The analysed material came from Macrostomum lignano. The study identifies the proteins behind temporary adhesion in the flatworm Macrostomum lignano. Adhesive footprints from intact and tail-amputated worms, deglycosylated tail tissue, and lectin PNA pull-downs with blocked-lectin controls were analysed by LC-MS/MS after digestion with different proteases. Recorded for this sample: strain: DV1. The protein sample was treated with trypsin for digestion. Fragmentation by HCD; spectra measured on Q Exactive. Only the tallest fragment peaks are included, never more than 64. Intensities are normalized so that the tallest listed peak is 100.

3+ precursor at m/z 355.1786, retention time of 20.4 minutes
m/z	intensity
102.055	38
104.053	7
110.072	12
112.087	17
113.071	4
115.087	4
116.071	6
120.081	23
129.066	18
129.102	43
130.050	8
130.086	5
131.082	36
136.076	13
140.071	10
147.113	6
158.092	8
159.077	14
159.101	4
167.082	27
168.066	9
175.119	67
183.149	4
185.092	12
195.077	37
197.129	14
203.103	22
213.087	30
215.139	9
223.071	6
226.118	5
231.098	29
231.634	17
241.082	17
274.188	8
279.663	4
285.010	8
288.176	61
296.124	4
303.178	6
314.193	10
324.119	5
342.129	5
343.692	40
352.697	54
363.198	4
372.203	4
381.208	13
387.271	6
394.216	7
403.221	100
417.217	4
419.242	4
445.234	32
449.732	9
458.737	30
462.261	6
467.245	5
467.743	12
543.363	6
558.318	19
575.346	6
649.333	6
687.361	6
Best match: EETEIMRR
Reliability: 99%
Formula: C42H74N14O16S
Calculated monoisotopic mass: 1062.5128 Da
Error: +1.1 ppm
Share of listed intensity explained: 55%
Backbone bonds with an ion: 6 of 7
Observed mass: 1062.514 Da
Residues the ladder does not order: M6-R7
Annotated peaks:
a1: 102.06
imm. M: 104.05
imm. R-NH3: 112.09
y1-NH3: 158.09
y1: 175.12
a2: 231.10
y3^2: 231.63
b2-H2O: 241.08
y4-NH3^2: 279.66
y4^2: 288.18
y2-NH3: 314.19
b3-H2O: 342.13
y5-H2O^2: 343.69
y5^2: 352.70
y6-H2O^2: 394.22
y6^2: 403.22
y3-NH3: 445.23
y7-H2O^2: 458.74
y3: 462.26
y7^2: 467.74
y4-NH3: 558.32
y4: 575.35
y5-NH3: 687.36